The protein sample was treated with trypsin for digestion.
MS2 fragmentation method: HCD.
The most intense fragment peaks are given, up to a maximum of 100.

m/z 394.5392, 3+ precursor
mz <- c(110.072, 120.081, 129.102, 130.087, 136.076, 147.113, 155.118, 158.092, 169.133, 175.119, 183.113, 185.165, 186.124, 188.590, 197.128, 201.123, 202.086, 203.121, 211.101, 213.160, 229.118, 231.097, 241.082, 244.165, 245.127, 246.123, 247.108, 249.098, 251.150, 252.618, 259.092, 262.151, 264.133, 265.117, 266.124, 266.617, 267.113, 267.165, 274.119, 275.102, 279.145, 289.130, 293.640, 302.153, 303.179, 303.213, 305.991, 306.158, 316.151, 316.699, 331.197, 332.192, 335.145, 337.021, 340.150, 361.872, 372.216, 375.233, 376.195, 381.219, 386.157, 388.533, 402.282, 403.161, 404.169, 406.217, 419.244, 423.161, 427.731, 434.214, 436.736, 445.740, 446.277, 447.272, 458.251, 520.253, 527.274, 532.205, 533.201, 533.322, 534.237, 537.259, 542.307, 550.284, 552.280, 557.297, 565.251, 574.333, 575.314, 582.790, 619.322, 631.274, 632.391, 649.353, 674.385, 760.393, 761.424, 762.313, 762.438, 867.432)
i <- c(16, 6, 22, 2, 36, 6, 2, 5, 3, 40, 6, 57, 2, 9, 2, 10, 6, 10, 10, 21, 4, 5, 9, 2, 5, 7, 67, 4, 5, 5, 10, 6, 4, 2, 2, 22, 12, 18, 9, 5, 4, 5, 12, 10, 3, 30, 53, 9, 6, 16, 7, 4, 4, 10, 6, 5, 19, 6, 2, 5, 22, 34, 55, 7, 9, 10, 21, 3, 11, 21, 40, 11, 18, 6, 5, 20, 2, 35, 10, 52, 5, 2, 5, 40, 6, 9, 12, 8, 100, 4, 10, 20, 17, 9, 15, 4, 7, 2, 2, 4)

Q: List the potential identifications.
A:
#1 QYEEVMVKR: 99%

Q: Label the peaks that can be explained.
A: 136.076: Y immonium, 158.092: y1-NH3, 175.119: y1, 264.133: a2, 267.165: y4²⁺, 274.119: b2-H2O, 275.102: b2-NH3, 303.213: y2, 316.699: y5²⁺, 372.216: y6-H2O²⁺, 381.219: y6²⁺, 388.533: prec-H2O³⁺, 402.282: y3, 403.161: b3-H2O, 436.736: y7-H2O²⁺, 445.740: y7²⁺, 527.274: y8²⁺, 532.205: b4-H2O, 533.322: y4, 631.274: b5-H2O, 632.391: y5, 762.313: b6-H2O